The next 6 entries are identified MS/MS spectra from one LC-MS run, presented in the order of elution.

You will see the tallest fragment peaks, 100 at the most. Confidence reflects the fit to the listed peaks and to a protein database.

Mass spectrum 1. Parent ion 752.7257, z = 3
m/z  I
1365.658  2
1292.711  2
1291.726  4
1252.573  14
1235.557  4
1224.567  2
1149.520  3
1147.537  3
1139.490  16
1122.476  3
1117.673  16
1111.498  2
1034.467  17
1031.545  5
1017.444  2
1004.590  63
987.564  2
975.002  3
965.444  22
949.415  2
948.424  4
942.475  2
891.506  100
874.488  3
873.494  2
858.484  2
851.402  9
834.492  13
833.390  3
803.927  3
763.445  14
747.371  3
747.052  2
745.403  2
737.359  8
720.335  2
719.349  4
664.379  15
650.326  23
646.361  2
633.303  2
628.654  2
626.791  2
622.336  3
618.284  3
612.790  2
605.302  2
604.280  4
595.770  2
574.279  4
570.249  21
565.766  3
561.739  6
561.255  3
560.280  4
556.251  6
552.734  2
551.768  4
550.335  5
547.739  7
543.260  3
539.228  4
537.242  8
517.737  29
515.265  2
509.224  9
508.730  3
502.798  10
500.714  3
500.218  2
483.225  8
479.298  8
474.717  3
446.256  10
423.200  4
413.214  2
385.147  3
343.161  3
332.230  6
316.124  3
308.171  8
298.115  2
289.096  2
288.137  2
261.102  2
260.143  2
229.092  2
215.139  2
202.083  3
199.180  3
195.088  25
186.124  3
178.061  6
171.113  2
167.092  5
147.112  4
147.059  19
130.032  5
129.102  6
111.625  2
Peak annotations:
| m/z | ion |
|---|---|
| 147.112 | y1 +K |
| 332.230 | y3 +GK |
| 479.298 | y4 +F |
| 550.335 | y5 +A |
| 664.379 | y6 +N |
| 763.445 | y7 +V |
| 891.506 | y9 +GA |
| 446.256 | y9^2 |
| 1004.590 | y10 +I |
| 502.798 | y10^2 |
| 1117.673 | y11 +L |
| 1291.726 | y12 +C[+71.0371] |
| 646.361 | y12^2 |
| 803.927 | y15^2 +SNN |
| 975.002 | y18^2 +DNI |
| 1031.545 | y19^2 +L |
| 195.088 | b2 +GH |
| 308.171 | b3 +L |
| 423.200 | b4 +D |
| 537.242 | b5 +N |
| 650.326 | b6 +I |
| 737.359 | b7 +S |
| 851.402 | b8 +N |
| 965.444 | b9 +N |
| 483.225 | b9^2 |
| 1139.490 | b10 +C[+71.0371] |
| 570.249 | b10^2 |
| 1252.573 | b11 +L |
| 626.791 | b11^2 |
| 1365.658 | b12 +I |
| 129.102 | y1-H2O |
| 987.564 | y10-NH3 |
| 633.303 | b6-NH3 |
| 719.349 | b7-H2O |
| 720.335 | b7-NH3 |
| 833.390 | b8-H2O |
| 948.424 | b9-NH3 |
| 474.717 | b9-NH3^2 |
| 561.739 | b10-NH3^2 |
| 1235.557 | b11-NH3 |
| 618.284 | b11-NH3^2 |
| 167.092 | a2 |
| 622.336 | a6 |
| 1111.498 | a10 |
| 747.052 | prec-NH3^3 |
| 171.113 | internal IG |
| 186.124 | internal GK |
| 202.083 | internal SN |
| 229.092 | internal NN |
| 260.143 | internal C[+71.0371]L-CO |
| 261.102 | internal NC[+71.0371]-CO |
| 288.137 | internal C[+71.0371]L |
| 289.096 | internal NC[+71.0371] |
| 298.115 | internal SNN-H2O |
| 316.124 | internal SNN |
| 343.161 | internal LDN |
| 515.265 | internal NC[+71.0371]LI |
Proposed peptides:
1) GHLDNISNNC[+71.0371]LIGAVNAFGKK, 90%

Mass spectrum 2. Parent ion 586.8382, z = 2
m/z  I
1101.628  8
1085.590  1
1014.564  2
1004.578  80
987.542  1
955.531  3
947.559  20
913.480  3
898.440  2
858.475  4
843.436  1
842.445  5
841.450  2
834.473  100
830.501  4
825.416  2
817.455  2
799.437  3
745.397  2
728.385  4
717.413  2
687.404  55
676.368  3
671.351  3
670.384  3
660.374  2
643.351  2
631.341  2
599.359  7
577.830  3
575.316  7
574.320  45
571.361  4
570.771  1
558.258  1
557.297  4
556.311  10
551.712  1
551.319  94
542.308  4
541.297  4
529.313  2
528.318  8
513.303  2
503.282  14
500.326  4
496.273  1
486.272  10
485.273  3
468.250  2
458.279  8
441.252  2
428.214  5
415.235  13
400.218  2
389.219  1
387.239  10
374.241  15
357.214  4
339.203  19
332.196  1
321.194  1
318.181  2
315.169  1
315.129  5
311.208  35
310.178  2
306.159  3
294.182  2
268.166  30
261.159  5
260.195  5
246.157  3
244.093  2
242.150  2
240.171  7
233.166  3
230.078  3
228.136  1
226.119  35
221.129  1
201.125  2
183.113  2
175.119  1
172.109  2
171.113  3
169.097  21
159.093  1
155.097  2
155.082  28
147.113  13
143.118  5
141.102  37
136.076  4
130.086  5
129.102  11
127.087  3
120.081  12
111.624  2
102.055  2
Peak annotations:
| m/z | ion |
|---|---|
| 147.113 | y1 +K |
| 260.195 | y2 +I |
| 374.241 | y3 +N |
| 503.282 | y4 +E |
| 574.320 | y5 +A |
| 687.404 | y6 +L |
| 834.473 | y7 +F |
| 947.559 | y8 +L |
| 1004.578 | y9 +G |
| 1101.628 | y10 +P |
| 551.319 | y10^2 |
| 169.097 | b2 +AP |
| 226.119 | b3 +G |
| 339.203 | b4 +L |
| 486.272 | b5 +F |
| 599.359 | b6 +L |
| 799.437 | b8 +AE |
| 913.480 | b9 +N |
| 129.102 | y1-H2O |
| 130.086 | y1-NH3 |
| 357.214 | y3-NH3 |
| 485.273 | y4-H2O |
| 556.311 | y5-H2O |
| 557.297 | y5-NH3 |
| 321.194 | b4-H2O |
| 141.102 | a2 |
| 311.208 | a4 |
| 458.279 | a5 |
| 571.361 | a6 |
| 577.830 | prec-H2O^2 |
| 127.087 | internal PG-CO |
| 143.118 | internal GL-CO |
| 155.082 | internal PG |
| 171.113 | internal GL |
| 228.136 | internal NI |
| 233.166 | internal LF-CO |
| 244.093 | internal EN |
| 261.159 | internal LF |
| 268.166 | internal PGL |
| 315.129 | internal AEN |
| 318.181 | internal GLF |
| 332.196 | internal FLA |
| 415.235 | internal PGLF |
| 428.214 | internal LAEN |
| 528.318 | internal PGLFL |
| 102.055 | immonium E |
| 120.081 | immonium F |
Proposed peptides:
1) APGLFLAENIK, 99%
Precursor mass error: +1.5 ppm

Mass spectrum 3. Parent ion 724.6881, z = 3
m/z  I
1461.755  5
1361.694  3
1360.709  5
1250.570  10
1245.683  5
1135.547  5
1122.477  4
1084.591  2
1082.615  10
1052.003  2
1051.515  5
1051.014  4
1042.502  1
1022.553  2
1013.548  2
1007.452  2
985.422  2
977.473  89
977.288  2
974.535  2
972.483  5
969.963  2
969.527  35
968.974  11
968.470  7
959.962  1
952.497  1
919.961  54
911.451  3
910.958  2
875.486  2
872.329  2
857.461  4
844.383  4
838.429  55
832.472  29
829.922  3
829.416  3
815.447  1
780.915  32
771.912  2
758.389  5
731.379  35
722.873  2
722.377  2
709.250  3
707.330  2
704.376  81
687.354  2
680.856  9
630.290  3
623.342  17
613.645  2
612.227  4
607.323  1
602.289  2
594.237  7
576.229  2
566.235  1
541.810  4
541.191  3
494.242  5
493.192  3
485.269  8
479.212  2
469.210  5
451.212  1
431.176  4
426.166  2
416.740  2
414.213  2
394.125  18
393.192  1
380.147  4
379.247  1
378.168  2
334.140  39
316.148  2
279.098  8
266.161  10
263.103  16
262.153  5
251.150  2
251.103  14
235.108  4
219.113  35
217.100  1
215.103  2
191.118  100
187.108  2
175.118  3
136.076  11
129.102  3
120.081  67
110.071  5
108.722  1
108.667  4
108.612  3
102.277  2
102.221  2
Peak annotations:
| m/z | ion |
|---|---|
| 175.118 | y1 +R |
| 262.153 | y2 +S |
| 393.192 | y3 +M |
| 494.242 | y4 +T |
| 607.323 | y5 +I |
| 704.376 | y6 +P |
| 832.472 | y7 +K |
| 416.740 | y7^2 |
| 969.527 | y8 +H |
| 485.269 | y8^2 |
| 1082.615 | y9 +L |
| 541.810 | y9^2 |
| 1245.683 | y10 +Y |
| 623.342 | y10^2 |
| 1360.709 | y11 +D |
| 680.856 | y11^2 |
| 1461.755 | y12 +T |
| 731.379 | y12^2 |
| 780.915 | y13^2 +V |
| 838.429 | y14^2 +D |
| 919.961 | y15^2 +Y |
| 613.645 | y15^3 |
| 977.473 | y16^2 +D |
| 1051.014 | y17^2 +F |
| 219.113 | b2 +AF |
| 334.140 | b3 +D |
| 612.227 | b5 +YD |
| 687.354 | y6-NH3 |
| 815.447 | y7-NH3 |
| 952.497 | y8-NH3 |
| 722.377 | y12-H2O^2 |
| 722.873 | y12-NH3^2 |
| 771.912 | y13-H2O^2 |
| 829.416 | y14-H2O^2 |
| 829.922 | y14-NH3^2 |
| 910.958 | y15-H2O^2 |
| 911.451 | y15-NH3^2 |
| 968.470 | y16-H2O^2 |
| 1042.502 | y17-NH3^2 |
| 191.118 | a2 |
| 187.108 | internal DV-CO |
| 215.103 | internal DV |
| 235.108 | internal FD-CO |
| 251.103 | internal DY-CO |
| 251.150 | internal LH |
| 263.103 | internal FD |
| 266.161 | internal HK |
| 279.098 | internal DY |
| 316.148 | internal DVT |
| 378.168 | internal YDV |
| 379.247 | internal LHK |
| 380.147 | internal TDY |
| 394.125 | internal DYD |
| 414.213 | internal YLH |
| 426.166 | internal FDY |
| 431.176 | internal DVTD |
| 479.212 | internal YDVT |
| 493.192 | internal DYDV |
| 541.191 | internal FDYD |
| 110.071 | immonium H |
| 120.081 | immonium F |
| 136.076 | immonium Y |
| 968.974 | y16-H2O^2+i |
| 1051.515 | y17^2+i |
Proposed peptides:
1) AFDYDVTDYLHKPITMSR, 99%
Precursor mass error: +3.1 ppm

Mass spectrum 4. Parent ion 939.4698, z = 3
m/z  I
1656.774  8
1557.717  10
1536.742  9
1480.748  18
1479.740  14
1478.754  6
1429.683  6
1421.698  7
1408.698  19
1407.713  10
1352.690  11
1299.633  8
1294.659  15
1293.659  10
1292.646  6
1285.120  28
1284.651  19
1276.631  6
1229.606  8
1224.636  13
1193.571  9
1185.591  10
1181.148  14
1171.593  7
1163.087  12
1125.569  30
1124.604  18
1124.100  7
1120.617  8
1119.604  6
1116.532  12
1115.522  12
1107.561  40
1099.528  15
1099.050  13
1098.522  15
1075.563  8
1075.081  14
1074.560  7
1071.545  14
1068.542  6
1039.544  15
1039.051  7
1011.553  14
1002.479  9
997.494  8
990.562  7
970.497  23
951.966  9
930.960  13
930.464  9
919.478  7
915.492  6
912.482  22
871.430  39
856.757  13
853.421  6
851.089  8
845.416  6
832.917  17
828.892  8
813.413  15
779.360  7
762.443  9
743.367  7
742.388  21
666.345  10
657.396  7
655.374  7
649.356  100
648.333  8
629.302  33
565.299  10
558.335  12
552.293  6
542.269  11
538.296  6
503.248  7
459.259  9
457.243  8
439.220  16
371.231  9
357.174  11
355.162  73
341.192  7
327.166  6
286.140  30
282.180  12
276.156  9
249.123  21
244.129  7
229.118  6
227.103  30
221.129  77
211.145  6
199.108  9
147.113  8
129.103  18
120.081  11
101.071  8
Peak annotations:
| m/z | ion |
|---|---|
| 147.113 | y1 +K |
| 341.192 | y3 +HG |
| 542.269 | y5 +SN |
| 629.302 | y6 +S |
| 742.388 | y7 +I |
| 871.430 | y8 +E |
| 970.497 | y9 +V |
| 1071.545 | y10 +T |
| 1185.591 | y11 +N |
| 1299.633 | y12 +N |
| 1557.717 | y14 +EE |
| 779.360 | y14^2 |
| 1656.774 | y15 +V |
| 828.892 | y15^2 |
| 951.966 | y17^2 +FV |
| 1002.479 | y18^2 +T |
| 1107.561 | y20^2 +PL |
| 1171.593 | y21^2 +Q |
| 1284.651 | y23^2 +PE |
| 856.757 | y23^3 |
| 249.123 | b2 +TF |
| 813.413 | b7 |
| 129.103 | y1-H2O |
| 853.421 | y8-H2O |
| 1099.050 | y20-NH3^2 |
| 1163.087 | y21-NH3^2 |
| 221.129 | a2 |
| 1408.698 | prec^2 |
| 355.162 | internal PEQ |
| 459.259 | internal PLTF |
| 565.299 | internal PEQPL |
| 657.396 | internal PLTFVV |
| 666.345 | internal PEQPLT |
| 101.071 | immonium Q |
| 120.081 | immonium F |
Proposed peptides:
1) TFPEQPLTFVVEENNTVEISSNHGK, 99%
Precursor mass error: +7.5 ppm

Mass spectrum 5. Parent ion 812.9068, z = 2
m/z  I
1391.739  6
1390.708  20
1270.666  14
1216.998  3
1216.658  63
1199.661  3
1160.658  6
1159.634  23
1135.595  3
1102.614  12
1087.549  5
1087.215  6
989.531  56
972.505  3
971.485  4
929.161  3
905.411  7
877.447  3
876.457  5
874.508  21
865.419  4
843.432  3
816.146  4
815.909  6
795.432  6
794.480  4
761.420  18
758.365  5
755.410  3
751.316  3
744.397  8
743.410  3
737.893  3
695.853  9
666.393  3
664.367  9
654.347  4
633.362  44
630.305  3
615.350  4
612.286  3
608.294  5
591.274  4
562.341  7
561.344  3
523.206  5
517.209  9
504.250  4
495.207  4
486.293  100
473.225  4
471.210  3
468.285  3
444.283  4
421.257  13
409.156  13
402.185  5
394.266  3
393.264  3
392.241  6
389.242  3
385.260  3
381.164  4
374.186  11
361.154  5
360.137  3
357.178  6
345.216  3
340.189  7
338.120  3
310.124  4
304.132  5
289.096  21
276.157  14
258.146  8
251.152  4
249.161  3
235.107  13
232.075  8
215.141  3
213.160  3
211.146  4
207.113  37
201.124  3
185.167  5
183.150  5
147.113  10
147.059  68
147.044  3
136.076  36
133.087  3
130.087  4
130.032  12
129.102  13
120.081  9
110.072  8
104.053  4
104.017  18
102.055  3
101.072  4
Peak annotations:
| m/z | ion |
|---|---|
| 147.113 | y1 +K |
| 276.157 | y2 +E |
| 389.242 | y3 +I |
| 486.293 | y4 +P |
| 633.362 | y5 +F |
| 761.420 | y6 +Q |
| 874.508 | y7 +L |
| 989.531 | y8 +D |
| 1102.614 | y9 +I |
| 1159.634 | y10 +G |
| 1216.658 | y11 +G |
| 1390.708 | y12 +C[+71.0371] |
| 695.853 | y12^2 |
| 235.107 | b2 +AY |
| 409.156 | b3 +C[+71.0371] |
| 523.206 | b5 +GG |
| 751.316 | b7 +ID |
| 129.102 | y1-H2O |
| 130.087 | y1-NH3 |
| 258.146 | y2-H2O |
| 468.285 | y4-H2O |
| 615.350 | y5-H2O |
| 743.410 | y6-H2O |
| 744.397 | y6-NH3 |
| 972.505 | y8-NH3 |
| 207.113 | a2 |
| 381.164 | a3 |
| 183.150 | internal PI-CO |
| 211.146 | internal PI |
| 232.075 | internal C[+71.0371]G |
| 289.096 | internal C[+71.0371]GG |
| 310.124 | internal YC[+71.0371]-CO |
| 338.120 | internal YC[+71.0371] |
| 340.189 | internal PIE |
| 357.178 | internal DLQ |
| 504.250 | internal DLQF |
| 101.072 | immonium Q |
| 102.055 | immonium E |
| 120.081 | immonium F |
| 136.076 | immonium Y |
Proposed peptides:
1) AYC[+71.0371]GGIDLQFPIEK, 90%

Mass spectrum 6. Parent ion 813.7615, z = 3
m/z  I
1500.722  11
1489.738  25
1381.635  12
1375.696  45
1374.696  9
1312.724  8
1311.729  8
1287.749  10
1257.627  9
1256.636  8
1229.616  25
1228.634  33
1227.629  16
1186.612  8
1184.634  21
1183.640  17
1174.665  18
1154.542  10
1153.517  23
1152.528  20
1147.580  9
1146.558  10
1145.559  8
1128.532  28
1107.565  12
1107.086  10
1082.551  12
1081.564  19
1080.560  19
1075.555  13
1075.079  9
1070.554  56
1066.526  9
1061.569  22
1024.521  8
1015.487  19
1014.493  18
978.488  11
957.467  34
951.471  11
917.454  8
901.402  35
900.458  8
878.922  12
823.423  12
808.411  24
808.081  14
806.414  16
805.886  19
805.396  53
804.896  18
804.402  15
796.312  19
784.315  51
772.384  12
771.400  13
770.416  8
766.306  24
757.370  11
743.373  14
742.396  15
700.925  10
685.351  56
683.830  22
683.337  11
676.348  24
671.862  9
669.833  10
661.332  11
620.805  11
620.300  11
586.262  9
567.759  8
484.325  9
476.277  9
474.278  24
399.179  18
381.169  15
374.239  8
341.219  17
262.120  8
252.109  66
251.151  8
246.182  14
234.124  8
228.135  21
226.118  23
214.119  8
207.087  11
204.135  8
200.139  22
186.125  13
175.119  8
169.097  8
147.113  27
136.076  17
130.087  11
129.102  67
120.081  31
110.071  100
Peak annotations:
| m/z | ion |
|---|---|
| 147.113 | y1 +K |
| 374.239 | y3 +NL |
| 771.400 | y6 +SYF |
| 900.458 | y7 +E |
| 957.467 | y8 +G |
| 1070.554 | y9 +I |
| 1183.640 | y10 +I |
| 1311.729 | y11 +K |
| 1184.634 | y20^2 |
| 586.262 | b5 |
| 901.402 | b8 +VSE |
| 1014.493 | b9 +L |
| 1128.532 | b10 +N |
| 1256.636 | b11 +K |
| 685.351 | b12^2 +I |
| 770.416 | b14^2 +IG |
| 129.102 | y1-H2O |
| 130.087 | y1-NH3 |
| 620.300 | b11-NH3^2 |
| 676.348 | b12-H2O^2 |
| 951.471 | b17-NH3^2 |
| 1024.521 | b18-H2O^2 |
| 1228.634 | a11 |
| 808.081 | prec-NH3^3 |
| 120.081 | immonium F |
| 136.076 | immonium Y |
| 620.805 | b11-NH3^2+i |
| 808.411 | prec-NH3^3+i |
| 1312.724 | y11+i |
Proposed peptides:
1) ADRNEVSELNKIIGESYFNLK, 99%
Precursor mass error: +7.6 ppm

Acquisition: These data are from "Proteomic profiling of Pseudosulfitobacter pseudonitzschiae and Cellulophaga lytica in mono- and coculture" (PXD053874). Organisms in this study: Cellulophaga lytica and Pseudosulfitobacter pseudonitzschiae. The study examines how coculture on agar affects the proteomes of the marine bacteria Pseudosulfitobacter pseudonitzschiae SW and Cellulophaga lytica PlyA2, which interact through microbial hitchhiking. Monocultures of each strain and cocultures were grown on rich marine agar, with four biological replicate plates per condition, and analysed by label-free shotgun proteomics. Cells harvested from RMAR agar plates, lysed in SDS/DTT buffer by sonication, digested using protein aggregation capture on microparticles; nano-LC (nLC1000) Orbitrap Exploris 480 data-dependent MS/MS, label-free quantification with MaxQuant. The proteins were cleaved with trypsin. Instrument: Orbitrap Exploris 480, HCD.